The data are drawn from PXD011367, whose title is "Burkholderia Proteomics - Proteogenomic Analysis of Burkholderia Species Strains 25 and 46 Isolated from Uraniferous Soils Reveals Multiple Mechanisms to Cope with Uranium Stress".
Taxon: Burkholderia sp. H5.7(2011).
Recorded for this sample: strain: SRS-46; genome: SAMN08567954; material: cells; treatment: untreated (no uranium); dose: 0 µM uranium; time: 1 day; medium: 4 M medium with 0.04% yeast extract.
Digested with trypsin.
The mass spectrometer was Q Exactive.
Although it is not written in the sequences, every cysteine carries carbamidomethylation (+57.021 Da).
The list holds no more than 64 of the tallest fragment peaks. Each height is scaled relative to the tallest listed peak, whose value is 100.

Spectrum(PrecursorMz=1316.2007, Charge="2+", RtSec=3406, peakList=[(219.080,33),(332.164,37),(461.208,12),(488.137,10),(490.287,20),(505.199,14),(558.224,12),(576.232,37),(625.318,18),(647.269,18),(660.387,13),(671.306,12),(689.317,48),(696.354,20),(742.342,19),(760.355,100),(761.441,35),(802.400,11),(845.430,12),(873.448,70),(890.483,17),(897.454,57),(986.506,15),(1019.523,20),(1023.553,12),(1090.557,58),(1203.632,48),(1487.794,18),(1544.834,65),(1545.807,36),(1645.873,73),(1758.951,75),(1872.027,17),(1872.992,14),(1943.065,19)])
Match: AM[Oxidation]LEDIAILTGGQVIAEETGLTLEK
Posterior probability: 99%
Monoisotopic mass: 2630.3725 Da
Bond coverage: 17 of 24
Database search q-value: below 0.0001
Neutral mass: 2630.387 Da
Order not fixed by the main ion series: A1-M2, G12-V14, G20-L21, T22-K25
Assignments:
m/z 219.080: b2
m/z 332.164: b3
m/z 461.208: b4
m/z 490.287: y4
m/z 505.199: internal M[Oxidation]LED
m/z 558.224: b5-H2O
m/z 576.232: b5
m/z 625.318: b6-CH4SO
m/z 660.387: y6
m/z 671.306: b6-H2O
m/z 689.317: b6
m/z 696.354: b7-CH4SO
m/z 742.342: b7-H2O
m/z 760.355: b7
m/z 761.441: y7
m/z 873.448: b8
m/z 890.483: y8
m/z 986.506: b9
m/z 1019.523: y9
m/z 1090.557: y10
m/z 1203.632: y11
m/z 1487.794: y14
m/z 1544.834: y15
m/z 1645.873: y16
m/z 1758.951: y17
m/z 1872.027: y18
m/z 1943.065: y19